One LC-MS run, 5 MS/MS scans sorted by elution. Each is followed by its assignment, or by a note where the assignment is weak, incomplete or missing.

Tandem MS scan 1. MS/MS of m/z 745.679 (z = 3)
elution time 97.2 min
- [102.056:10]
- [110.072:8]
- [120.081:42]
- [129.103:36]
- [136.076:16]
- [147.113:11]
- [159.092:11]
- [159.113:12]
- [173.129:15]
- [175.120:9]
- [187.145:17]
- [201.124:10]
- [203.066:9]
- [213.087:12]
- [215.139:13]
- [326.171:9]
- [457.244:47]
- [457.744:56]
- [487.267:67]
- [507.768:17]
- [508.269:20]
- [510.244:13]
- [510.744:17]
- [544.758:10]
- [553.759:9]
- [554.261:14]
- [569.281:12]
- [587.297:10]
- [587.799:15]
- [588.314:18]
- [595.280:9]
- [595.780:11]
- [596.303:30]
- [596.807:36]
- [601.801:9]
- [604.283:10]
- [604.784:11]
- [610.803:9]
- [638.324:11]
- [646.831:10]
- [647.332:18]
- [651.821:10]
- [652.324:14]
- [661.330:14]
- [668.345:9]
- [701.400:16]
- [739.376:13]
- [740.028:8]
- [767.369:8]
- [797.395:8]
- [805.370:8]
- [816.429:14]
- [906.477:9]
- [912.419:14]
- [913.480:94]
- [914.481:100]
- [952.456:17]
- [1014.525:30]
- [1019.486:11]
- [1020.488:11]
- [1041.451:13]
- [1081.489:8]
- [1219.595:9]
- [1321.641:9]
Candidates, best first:
#1 SDMKETIFELEDEVEQHR (fairly high)
Cleavages seen: 10 of 17; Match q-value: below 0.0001; From protein: Cytospin-A (Specc1l, Q2KN98)
Peak labels:
- [102.056:10] <imm. E>
- [110.072:8] <imm. H>
- [120.081:42] <imm. F>
- [129.103:36] <unassigned>
- [136.076:16] <unassigned>
- [147.113:11] <unassigned>
- [159.092:11] <unassigned>
- [159.113:12] <unassigned>
- [173.129:15] <unassigned>
- [175.120:9] <y1>
- [187.145:17] <unassigned>
- [201.124:10] <unassigned>
- [203.066:9] <b2>
- [213.087:12] <unassigned>
- [215.139:13] <unassigned>
- [326.171:9] <unassigned>
- [457.244:47] <unassigned>
- [457.744:56] <unassigned>
- [487.267:67] <unassigned>
- [507.768:17] <unassigned>
- [508.269:20] <unassigned>
- [510.244:13] <unassigned>
- [510.744:17] <unassigned>
- [544.758:10] <unassigned>
- [553.759:9] <unassigned>
- [554.261:14] <unassigned>
- [569.281:12] <y4>
- [587.297:10] <unassigned>
- [587.799:15] <unassigned>
- [588.314:18] <unassigned>
- [595.280:9] <unassigned>
- [595.780:11] <unassigned>
- [596.303:30] <unassigned>
- [596.807:36] <unassigned>
- [601.801:9] <unassigned>
- [604.283:10] <unassigned>
- [604.784:11] <unassigned>
- [610.803:9] <unassigned>
- [638.324:11] <unassigned>
- [646.831:10] <unassigned>
- [647.332:18] <unassigned>
- [651.821:10] <unassigned>
- [652.324:14] <unassigned>
- [661.330:14] <unassigned>
- [668.345:9] <y5>
- [701.400:16] <unassigned>
- [739.376:13] <unassigned>
- [740.028:8] <unassigned>
- [767.369:8] <unassigned>
- [797.395:8] <y6>
- [805.370:8] <b7>
- [816.429:14] <unassigned>
- [906.477:9] <unassigned>
- [912.419:14] <y7>
- [913.480:94] <unassigned>
- [914.481:100] <unassigned>
- [952.456:17] <b8>
- [1014.525:30] <unassigned>
- [1019.486:11] <unassigned>
- [1020.488:11] <unassigned>
- [1041.451:13] <y8>
- [1081.489:8] <b9>
- [1219.595:9] <unassigned>
- [1321.641:9] <unassigned>

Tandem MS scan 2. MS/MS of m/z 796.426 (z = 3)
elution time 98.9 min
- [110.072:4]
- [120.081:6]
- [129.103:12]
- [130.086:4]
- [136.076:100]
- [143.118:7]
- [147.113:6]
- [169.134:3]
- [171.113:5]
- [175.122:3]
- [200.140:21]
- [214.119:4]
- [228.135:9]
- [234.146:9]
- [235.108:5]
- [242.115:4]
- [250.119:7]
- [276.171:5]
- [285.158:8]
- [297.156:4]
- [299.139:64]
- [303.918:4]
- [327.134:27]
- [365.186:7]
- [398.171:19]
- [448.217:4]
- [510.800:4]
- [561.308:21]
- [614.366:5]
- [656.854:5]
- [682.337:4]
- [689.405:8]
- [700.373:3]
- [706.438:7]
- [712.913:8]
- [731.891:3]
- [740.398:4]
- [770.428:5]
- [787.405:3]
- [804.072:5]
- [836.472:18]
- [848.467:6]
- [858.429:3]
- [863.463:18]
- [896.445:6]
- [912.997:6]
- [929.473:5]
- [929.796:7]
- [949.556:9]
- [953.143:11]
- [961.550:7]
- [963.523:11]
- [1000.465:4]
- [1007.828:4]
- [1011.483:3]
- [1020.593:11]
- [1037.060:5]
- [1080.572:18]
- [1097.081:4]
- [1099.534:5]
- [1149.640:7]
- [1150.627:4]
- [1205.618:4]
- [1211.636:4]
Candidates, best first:
#1 NISFTVWDVGGQDKIRPLWR (fairly high)
Cleavages seen: 8 of 19; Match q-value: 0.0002
Peak labels:
- [110.072:4] <unassigned>
- [120.081:6] <imm. F>
- [129.103:12] <unassigned>
- [130.086:4] <unassigned>
- [136.076:100] <unassigned>
- [143.118:7] <unassigned>
- [147.113:6] <unassigned>
- [169.134:3] <unassigned>
- [171.113:5] <unassigned>
- [175.122:3] <y1>
- [200.140:21] <a2>
- [214.119:4] <unassigned>
- [228.135:9] <b2>
- [234.146:9] <unassigned>
- [235.108:5] <unassigned>
- [242.115:4] <unassigned>
- [250.119:7] <unassigned>
- [276.171:5] <unassigned>
- [285.158:8] <unassigned>
- [297.156:4] <b3-H2O>
- [299.139:64] <unassigned>
- [303.918:4] <unassigned>
- [327.134:27] <unassigned>
- [365.186:7] <unassigned>
- [398.171:19] <unassigned>
- [448.217:4] <unassigned>
- [510.800:4] <unassigned>
- [561.308:21] <unassigned>
- [614.366:5] <unassigned>
- [656.854:5] <unassigned>
- [682.337:4] <unassigned>
- [689.405:8] <unassigned>
- [700.373:3] <unassigned>
- [706.438:7] <unassigned>
- [712.913:8] <y12^2>
- [731.891:3] <unassigned>
- [740.398:4] <unassigned>
- [770.428:5] <y13^2>
- [787.405:3] <unassigned>
- [804.072:5] <unassigned>
- [836.472:18] <unassigned>
- [848.467:6] <unassigned>
- [858.429:3] <unassigned>
- [863.463:18] <y14^2>
- [896.445:6] <unassigned>
- [912.997:6] <y15^2>
- [929.473:5] <unassigned>
- [929.796:7] <unassigned>
- [949.556:9] <unassigned>
- [953.143:11] <unassigned>
- [961.550:7] <unassigned>
- [963.523:11] <y16^2>
- [1000.465:4] <unassigned>
- [1007.828:4] <unassigned>
- [1011.483:3] <unassigned>
- [1020.593:11] <unassigned>
- [1037.060:5] <y17^2>
- [1080.572:18] <y18^2>
- [1097.081:4] <unassigned>
- [1099.534:5] <unassigned>
- [1149.640:7] <unassigned>
- [1150.627:4] <unassigned>
- [1205.618:4] <unassigned>
- [1211.636:4] <unassigned>
Looks chimeric with: YYAVNYPLRDGIDDESYEAIFKPVMSK/4 at m/z 796.64, with y1 147.113, y2 234.146, b2 327.134, y3 365.186, b3 398.171, y5 561.308, y6 689.405, y7 836.472, y8 949.556, y9 1020.593, y10 1149.640

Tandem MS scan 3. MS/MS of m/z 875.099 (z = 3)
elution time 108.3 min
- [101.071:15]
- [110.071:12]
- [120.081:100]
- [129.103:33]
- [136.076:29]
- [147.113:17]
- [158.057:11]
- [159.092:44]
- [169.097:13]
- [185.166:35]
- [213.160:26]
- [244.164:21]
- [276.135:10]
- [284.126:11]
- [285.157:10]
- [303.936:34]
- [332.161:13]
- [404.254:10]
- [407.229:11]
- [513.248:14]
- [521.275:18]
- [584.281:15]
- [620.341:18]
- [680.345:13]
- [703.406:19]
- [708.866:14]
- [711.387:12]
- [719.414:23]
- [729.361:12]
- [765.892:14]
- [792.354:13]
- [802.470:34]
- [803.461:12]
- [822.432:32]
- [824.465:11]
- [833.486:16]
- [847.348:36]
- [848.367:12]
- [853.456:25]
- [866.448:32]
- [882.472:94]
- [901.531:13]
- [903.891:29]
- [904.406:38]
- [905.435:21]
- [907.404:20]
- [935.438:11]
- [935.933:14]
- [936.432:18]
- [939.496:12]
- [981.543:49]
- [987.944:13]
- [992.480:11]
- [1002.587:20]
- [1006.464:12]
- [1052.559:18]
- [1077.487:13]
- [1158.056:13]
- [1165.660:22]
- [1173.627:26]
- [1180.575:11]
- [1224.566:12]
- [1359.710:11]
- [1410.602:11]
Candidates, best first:
#1 SVFHFMGTSTFSEYTVVADISVAK (fairly high)
Cleavages seen: 8 of 23; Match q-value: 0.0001; From protein: Alcohol dehydrogenase class-3 (Adh5, P28474)
Peak labels:
- [101.071:15] <unassigned>
- [110.071:12] <imm. H>
- [120.081:100] <imm. F>
- [129.103:33] <y1-H2O>
- [136.076:29] <imm. Y>
- [147.113:17] <y1>
- [158.057:11] <unassigned>
- [159.092:44] <unassigned>
- [169.097:13] <b2-H2O>
- [185.166:35] <unassigned>
- [213.160:26] <unassigned>
- [244.164:21] <unassigned>
- [276.135:10] <unassigned>
- [284.126:11] <unassigned>
- [285.157:10] <unassigned>
- [303.936:34] <unassigned>
- [332.161:13] <unassigned>
- [404.254:10] <y4>
- [407.229:11] <unassigned>
- [513.248:14] <unassigned>
- [521.275:18] <unassigned>
- [584.281:15] <unassigned>
- [620.341:18] <unassigned>
- [680.345:13] <unassigned>
- [703.406:19] <y7>
- [708.866:14] <unassigned>
- [711.387:12] <unassigned>
- [719.414:23] <unassigned>
- [729.361:12] <unassigned>
- [765.892:14] <unassigned>
- [792.354:13] <unassigned>
- [802.470:34] <y8>
- [803.461:12] <unassigned>
- [822.432:32] <unassigned>
- [824.465:11] <unassigned>
- [833.486:16] <unassigned>
- [847.348:36] <unassigned>
- [848.367:12] <unassigned>
- [853.456:25] <unassigned>
- [866.448:32] <unassigned>
- [882.472:94] <unassigned>
- [901.531:13] <y9>
- [903.891:29] <unassigned>
- [904.406:38] <unassigned>
- [905.435:21] <unassigned>
- [907.404:20] <b8>
- [935.438:11] <unassigned>
- [935.933:14] <unassigned>
- [936.432:18] <unassigned>
- [939.496:12] <unassigned>
- [981.543:49] <unassigned>
- [987.944:13] <unassigned>
- [992.480:11] <unassigned>
- [1002.587:20] <y10>
- [1006.464:12] <unassigned>
- [1052.559:18] <unassigned>
- [1077.487:13] <b10-H2O>
- [1158.056:13] <unassigned>
- [1165.660:22] <y11>
- [1173.627:26] <unassigned>
- [1180.575:11] <unassigned>
- [1224.566:12] <b11-H2O>
- [1359.710:11] <unassigned>
- [1410.602:11] <unassigned>
Looks chimeric with: LVEGILHAPDAGWGNLVYVVNYPK/3 at m/z 875.47, with b2 213.160, y2 244.164, y3 407.229, y4 521.275, y5 620.341, y6 719.414, b8 833.486, y7 882.472, y8 981.543, b12 1173.627, b13 1359.710

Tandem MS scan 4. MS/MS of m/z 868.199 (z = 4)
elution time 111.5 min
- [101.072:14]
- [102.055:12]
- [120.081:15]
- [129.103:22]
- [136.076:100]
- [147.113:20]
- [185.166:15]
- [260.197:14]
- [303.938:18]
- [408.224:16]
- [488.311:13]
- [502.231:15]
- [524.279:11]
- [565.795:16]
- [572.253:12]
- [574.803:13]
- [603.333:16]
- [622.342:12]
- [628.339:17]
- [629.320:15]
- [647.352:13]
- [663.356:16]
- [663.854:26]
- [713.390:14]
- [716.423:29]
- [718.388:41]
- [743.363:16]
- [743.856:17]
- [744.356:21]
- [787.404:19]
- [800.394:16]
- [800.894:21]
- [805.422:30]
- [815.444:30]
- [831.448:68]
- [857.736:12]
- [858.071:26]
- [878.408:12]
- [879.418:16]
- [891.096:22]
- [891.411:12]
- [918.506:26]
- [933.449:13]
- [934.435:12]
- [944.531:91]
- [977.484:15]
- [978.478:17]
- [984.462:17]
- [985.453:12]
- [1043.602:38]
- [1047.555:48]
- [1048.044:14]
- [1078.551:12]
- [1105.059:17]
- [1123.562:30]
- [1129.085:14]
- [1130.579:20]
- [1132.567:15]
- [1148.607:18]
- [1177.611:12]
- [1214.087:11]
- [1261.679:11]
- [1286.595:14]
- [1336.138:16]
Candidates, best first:
#1 DRVYLASLETLDNGKPFQESYVLDLDEVIK (high)
Cleavages seen: 16 of 29; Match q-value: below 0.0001; From protein: Aldehyde dehydrogenase X, mitochondrial (Aldh1b1, Q9CZS1)
Peak labels:
- [101.072:14] <imm. Q>
- [102.055:12] <imm. E>
- [120.081:15] <imm. F>
- [129.103:22] <y1-H2O>
- [136.076:100] <imm. Y>
- [147.113:20] <y1>
- [185.166:15] <unassigned>
- [260.197:14] <y2>
- [303.938:18] <unassigned>
- [408.224:16] <unassigned>
- [488.311:13] <y4>
- [502.231:15] <internal-PFQE>
- [524.279:11] <b9^2>
- [565.795:16] <b10-H2O^2>
- [572.253:12] <unassigned>
- [574.803:13] <b10^2>
- [603.333:16] <y5>
- [622.342:12] <b11-H2O^2>
- [628.339:17] <unassigned>
- [629.320:15] <unassigned>
- [647.352:13] <b5>
- [663.356:16] <unassigned>
- [663.854:26] <unassigned>
- [713.390:14] <unassigned>
- [716.423:29] <y6>
- [718.388:41] <b6>
- [743.363:16] <unassigned>
- [743.856:17] <unassigned>
- [744.356:21] <unassigned>
- [787.404:19] <b7-H2O>
- [800.394:16] <unassigned>
- [800.894:21] <unassigned>
- [805.422:30] <b7>
- [815.444:30] <unassigned>
- [831.448:68] <y7>
- [857.736:12] <unassigned>
- [858.071:26] <unassigned>
- [878.408:12] <unassigned>
- [879.418:16] <unassigned>
- [891.096:22] <unassigned>
- [891.411:12] <unassigned>
- [918.506:26] <b8>
- [933.449:13] <unassigned>
- [934.435:12] <unassigned>
- [944.531:91] <y8>
- [977.484:15] <unassigned>
- [978.478:17] <unassigned>
- [984.462:17] <unassigned>
- [985.453:12] <unassigned>
- [1043.602:38] <y9>
- [1047.555:48] <b9>
- [1048.044:14] <unassigned>
- [1078.551:12] <unassigned>
- [1105.059:17] <y19^2>
- [1123.562:30] <b20-H2O^2>
- [1129.085:14] <unassigned>
- [1130.579:20] <b10-H2O>
- [1132.567:15] <b20^2>
- [1148.607:18] <b10>
- [1177.611:12] <unassigned>
- [1214.087:11] <b21^2>
- [1261.679:11] <b11>
- [1286.595:14] <unassigned>
- [1336.138:16] <unassigned>

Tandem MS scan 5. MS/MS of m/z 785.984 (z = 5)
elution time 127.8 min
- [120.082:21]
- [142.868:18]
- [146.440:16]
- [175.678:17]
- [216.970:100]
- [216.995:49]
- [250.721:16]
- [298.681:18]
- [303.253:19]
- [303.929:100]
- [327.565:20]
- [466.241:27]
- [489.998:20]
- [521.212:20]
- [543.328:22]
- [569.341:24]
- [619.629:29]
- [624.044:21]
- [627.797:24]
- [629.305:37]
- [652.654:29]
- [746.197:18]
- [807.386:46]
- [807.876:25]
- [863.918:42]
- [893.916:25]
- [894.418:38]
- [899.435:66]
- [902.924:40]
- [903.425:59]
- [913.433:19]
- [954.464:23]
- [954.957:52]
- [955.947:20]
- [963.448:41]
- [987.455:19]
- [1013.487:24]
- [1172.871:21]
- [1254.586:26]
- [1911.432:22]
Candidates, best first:
#1 LGSDEKEIMKELMENGPVQALMEVHEDFFLYQR (low)
Peak labels:
- [120.082:21] <imm. F>
- [142.868:18] <unassigned>
- [146.440:16] <unassigned>
- [175.678:17] <unassigned>
- [216.970:100] <unassigned>
- [216.995:49] <unassigned>
- [250.721:16] <unassigned>
- [298.681:18] <unassigned>
- [303.253:19] <unassigned>
- [303.929:100] <unassigned>
- [327.565:20] <unassigned>
- [466.241:27] <y3>
- [489.998:20] <unassigned>
- [521.212:20] <unassigned>
- [543.328:22] <unassigned>
- [569.341:24] <unassigned>
- [619.629:29] <unassigned>
- [624.044:21] <unassigned>
- [627.797:24] <y9^2>
- [629.305:37] <unassigned>
- [652.654:29] <unassigned>
- [746.197:18] <unassigned>
- [807.386:46] <unassigned>
- [807.876:25] <unassigned>
- [863.918:42] <y13^2>
- [893.916:25] <b16-H2O^2>
- [894.418:38] <b16-NH3^2>
- [899.435:66] <y14^2>
- [902.924:40] <b16^2>
- [903.425:59] <b16^2 M+1>
- [913.433:19] <unassigned>
- [954.464:23] <y15-H2O^2>
- [954.957:52] <y15-NH3^2>
- [955.947:20] <unassigned>
- [963.448:41] <unassigned>
- [987.455:19] <unassigned>
- [1013.487:24] <unassigned>
- [1172.871:21] <unassigned>
- [1254.586:26] <y9>
- [1911.432:22] <unassigned>

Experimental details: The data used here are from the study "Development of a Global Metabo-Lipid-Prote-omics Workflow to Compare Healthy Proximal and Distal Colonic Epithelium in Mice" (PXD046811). The sample was obtained from Mus musculus. Conditions of this sample: genotype: wild type; health: healthy. Peptides were generated by digestion with trypsin. Mass spectrometer: Q Exactive HF-X. Fragmentation method: HCD.